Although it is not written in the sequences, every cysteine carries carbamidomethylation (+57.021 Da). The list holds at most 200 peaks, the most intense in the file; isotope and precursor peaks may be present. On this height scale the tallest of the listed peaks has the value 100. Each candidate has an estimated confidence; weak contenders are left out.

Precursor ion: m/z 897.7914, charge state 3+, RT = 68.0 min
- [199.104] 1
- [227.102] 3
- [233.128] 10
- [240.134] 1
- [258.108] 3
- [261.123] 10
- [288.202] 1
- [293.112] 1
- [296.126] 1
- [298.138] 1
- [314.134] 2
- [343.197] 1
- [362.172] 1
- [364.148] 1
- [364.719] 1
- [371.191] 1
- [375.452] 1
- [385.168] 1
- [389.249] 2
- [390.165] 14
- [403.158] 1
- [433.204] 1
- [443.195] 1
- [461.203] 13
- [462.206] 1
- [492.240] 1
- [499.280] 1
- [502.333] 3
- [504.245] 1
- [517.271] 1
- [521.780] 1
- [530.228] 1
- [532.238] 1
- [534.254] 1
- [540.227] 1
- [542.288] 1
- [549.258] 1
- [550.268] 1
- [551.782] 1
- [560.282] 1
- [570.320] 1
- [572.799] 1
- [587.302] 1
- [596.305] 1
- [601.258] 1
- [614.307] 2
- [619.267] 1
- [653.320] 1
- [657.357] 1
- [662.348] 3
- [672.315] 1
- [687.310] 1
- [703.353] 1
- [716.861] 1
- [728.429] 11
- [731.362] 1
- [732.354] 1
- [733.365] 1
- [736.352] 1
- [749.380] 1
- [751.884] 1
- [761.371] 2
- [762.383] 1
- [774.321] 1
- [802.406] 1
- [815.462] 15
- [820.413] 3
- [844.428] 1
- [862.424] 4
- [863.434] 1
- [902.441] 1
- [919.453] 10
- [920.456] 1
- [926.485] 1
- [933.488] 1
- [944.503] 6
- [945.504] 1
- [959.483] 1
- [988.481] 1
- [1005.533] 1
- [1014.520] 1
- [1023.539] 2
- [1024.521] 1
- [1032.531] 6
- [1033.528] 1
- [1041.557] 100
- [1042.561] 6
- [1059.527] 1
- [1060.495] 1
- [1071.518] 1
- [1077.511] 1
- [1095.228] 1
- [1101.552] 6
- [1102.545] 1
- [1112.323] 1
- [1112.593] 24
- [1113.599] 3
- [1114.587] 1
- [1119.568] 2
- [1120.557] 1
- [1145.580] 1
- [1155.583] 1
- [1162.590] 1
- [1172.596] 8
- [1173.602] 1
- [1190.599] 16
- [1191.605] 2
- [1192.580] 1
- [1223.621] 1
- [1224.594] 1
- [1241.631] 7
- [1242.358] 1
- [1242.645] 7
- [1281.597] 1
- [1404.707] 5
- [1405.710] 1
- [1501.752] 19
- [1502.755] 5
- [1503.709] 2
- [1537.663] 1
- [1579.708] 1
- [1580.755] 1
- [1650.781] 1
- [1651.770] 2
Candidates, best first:
  AGEIKDFTGISAPYEAPESPEITIR - very high, 99%
Mass error: +3.1 ppm | Backbone bonds with an ion: 20 of 24 | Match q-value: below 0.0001 | Source protein: Adenylyl-sulfate kinase (SMACR_08456, A0A8S8ZC33) | Protein positions: 157-181 | Taxon: Sordaria macrospora | Order not shown by the fragments: A1-E3, P20-E21, I24-R25
Annotation:
ion	m/z
y2	288.20
y3	389.25
y4	502.33
y6	728.43
y6^2	364.72
y7	815.46
y8	944.50
y9	1041.56
y10	1112.59
y11	1241.63
y12	1404.71
y13	1501.75
b3	258.11
b4	371.19
b5	499.28
b6	614.31
b7	761.37
b8	862.42
b9	919.45
b10	1032.53
b11	1119.57
b11^2	560.28
b12	1190.60
b16	1650.78
y8-H2O	926.49
y9-H2O	1023.54
y9-NH3	1024.52
y11-H2O	1223.62
y11-NH3	1224.59
b6-H2O	596.31
b8-H2O	844.43
b10-H2O	1014.52
b11-H2O	1101.55
b11-NH3^2	551.78
b12-H2O	1172.60
b14-H2O^2	716.86
a4	343.20
int. PE	227.10
int. PY-CO	233.13
int. PY	261.12
int. YE	293.11
int. PES-H2O	296.13
int. EAP	298.14
int. PES	314.13
int. DFT	364.15
int. APES	385.17
int. PYE	390.17
int. APYE	461.20
int. KDFT	492.24
int. PESPE	540.23
int. APYE isotope	462.21
b8 isotope	863.43
b9 isotope	920.46
y8 isotope	945.50
b10 isotope	1033.53
y9 isotope	1042.56
y10 isotope	1113.60
b12-H2O isotope	1173.60
b12 isotope	1191.61
y11 isotope	1242.65
y12 isotope	1405.71
y13 isotope	1502.76

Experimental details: In terms of species, the sample is from Sordaria macrospora. Experimental condition: strain: R19027 (wild type); genotype: wild type; genome: PRJNA391581; material: mycelium; time: 7 days; medium: BMM liquid medium; method: trypsin digestion, pH 8. The digest was prepared with trypsin.